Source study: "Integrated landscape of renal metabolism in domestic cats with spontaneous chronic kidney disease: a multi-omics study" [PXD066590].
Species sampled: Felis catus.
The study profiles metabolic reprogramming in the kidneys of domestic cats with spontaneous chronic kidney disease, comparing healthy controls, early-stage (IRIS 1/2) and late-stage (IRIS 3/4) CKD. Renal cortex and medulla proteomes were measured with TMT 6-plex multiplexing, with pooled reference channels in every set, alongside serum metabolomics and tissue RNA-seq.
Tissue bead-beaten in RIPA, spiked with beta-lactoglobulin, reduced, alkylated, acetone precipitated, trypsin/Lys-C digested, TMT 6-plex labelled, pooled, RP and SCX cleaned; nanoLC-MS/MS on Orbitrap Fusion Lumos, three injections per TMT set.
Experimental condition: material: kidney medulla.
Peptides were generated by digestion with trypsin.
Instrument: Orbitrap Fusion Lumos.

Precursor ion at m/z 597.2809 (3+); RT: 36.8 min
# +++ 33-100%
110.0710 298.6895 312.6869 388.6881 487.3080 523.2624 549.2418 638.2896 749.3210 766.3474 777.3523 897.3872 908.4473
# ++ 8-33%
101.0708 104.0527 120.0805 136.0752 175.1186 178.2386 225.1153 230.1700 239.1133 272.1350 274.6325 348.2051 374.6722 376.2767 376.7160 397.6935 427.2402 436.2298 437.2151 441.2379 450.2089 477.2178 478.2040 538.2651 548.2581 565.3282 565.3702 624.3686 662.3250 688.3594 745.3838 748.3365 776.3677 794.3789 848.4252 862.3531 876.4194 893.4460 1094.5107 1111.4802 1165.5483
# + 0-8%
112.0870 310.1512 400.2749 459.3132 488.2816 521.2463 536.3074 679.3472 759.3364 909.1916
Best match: QQTHALDVMQDSFNR (0.99)
Modified residues: none
Calculated monoisotopic mass: 1788.8213 Da
Mass error: -0.3 ppm
Matched intensity: 62%
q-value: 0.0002
Species: Felis catus
Measured neutral mass: 1788.821 Da
Explained peaks: a1 (101.0708), M immonium (104.0527), H immonium (110.0710), R-NH3 immonium (112.0870), F immonium (120.0805), y1 (175.1186), b2-H2O (239.1133), y2-NH3 (272.1350), b5-H2O++ (274.6325), THA internal (310.1512), y6-H2O++ (374.6722), b7-H2O++ (388.6881), b7++ (397.6935), y3 (436.2298), HALD internal (437.2151), b4-H2O (477.2178), b4-NH3 (478.2040), y4 (523.2624), b5-H2O (548.2581), b5-NH3 (549.2418), y5 (638.2896), b6-NH3 (662.3250), b6 (679.3472), y6-H2O (748.3365), y6-NH3 (749.3210), y6 (766.3474), b7-H2O (776.3677), b7-NH3 (777.3523), b7 (794.3789), b8-NH3 (876.4194), b8 (893.4460), y7 (897.3872), y9 (1111.4802)